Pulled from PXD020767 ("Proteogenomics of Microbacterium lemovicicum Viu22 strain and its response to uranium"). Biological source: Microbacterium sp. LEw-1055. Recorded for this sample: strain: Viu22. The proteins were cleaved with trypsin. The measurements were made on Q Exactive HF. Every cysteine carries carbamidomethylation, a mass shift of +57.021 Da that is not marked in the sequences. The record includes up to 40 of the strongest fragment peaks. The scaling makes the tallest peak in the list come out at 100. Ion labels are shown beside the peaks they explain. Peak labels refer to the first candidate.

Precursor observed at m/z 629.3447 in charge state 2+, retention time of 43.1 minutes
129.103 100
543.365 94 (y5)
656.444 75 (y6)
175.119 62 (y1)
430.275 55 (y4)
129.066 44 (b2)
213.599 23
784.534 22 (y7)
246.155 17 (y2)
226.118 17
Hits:
- AGDDDKIIAIAR: very strong
Modifications: none
Theoretical neutral mass: 1256.6725 Da
Error: +1.9 ppm
Share of listed intensity explained: 73%
Bonds covered: 7 of 11
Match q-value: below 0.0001
Observed mass: 1256.675 Da